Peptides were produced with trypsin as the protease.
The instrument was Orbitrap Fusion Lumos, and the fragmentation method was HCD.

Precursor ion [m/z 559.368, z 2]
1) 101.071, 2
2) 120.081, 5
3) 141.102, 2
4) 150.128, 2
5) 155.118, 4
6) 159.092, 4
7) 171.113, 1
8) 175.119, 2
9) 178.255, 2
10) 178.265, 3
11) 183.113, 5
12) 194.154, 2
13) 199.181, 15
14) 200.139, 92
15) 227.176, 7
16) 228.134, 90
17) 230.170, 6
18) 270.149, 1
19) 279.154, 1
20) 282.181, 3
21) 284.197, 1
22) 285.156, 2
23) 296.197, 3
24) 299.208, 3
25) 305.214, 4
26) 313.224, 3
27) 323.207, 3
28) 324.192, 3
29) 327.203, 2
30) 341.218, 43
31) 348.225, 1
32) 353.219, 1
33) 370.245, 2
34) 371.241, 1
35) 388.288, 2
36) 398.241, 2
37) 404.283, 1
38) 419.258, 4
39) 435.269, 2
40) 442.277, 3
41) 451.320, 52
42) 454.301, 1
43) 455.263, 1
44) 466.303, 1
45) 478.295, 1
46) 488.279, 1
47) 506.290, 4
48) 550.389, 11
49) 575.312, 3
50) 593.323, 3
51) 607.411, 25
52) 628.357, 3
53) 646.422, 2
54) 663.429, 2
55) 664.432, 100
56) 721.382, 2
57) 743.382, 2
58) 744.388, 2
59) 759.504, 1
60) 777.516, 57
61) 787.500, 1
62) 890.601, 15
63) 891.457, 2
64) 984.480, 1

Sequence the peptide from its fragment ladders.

With m/z 559.368 and charge 2+, the precursor has a neutral mass of 1116.721 Da.

Starting from water plus a proton (19.018), the y series reads from the C-terminus:
y1 451.320: +432.302 = K(+304.21)
y2 550.389: +99.069 = V
y3 607.411: +57.022 = G
y4 664.432: +57.021 = G
y5 777.516: +113.084 = L/I
y6 890.601: +113.085 = L/I
Intact peptide (MH+) less the final y ion: 227.13 = possibly A + R, or L/I + N, or Q + V

b ions: N-terminus first, starting mass one proton (1.007):
b2 228.134: +227.127 = possibly A + R, or L/I + N, or Q + V
b3 341.218: +113.084 = L/I
b4 454.301: +113.083 = L/I

Together the steps give <gap 227.127>LLGGVK[+304.2071], with each open stretch written as its mass. L is written for L/I.

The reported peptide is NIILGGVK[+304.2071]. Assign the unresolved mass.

- NI: calculated 227.127, observed 227.127
Calculated mass 1116.719 Da; observed 1116.721 Da.

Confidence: very high, 99%
Peak assignments: 664.43: y4, 200.14: a2, 228.13: b2, 777.52: y5, 451.32: y1, 341.22: b3, 607.41: y3, 890.60: y6, 199.18: internal II-CO, 550.39: y2, 227.18: internal II, 305.21: tag ion, 323.21: b3-H2O, 313.22: a3, 324.19: b3-NH3, 327.20: internal LGGV, 646.42: y4-H2O, 454.30: b4, 284.20: internal ILG, 171.11: internal LG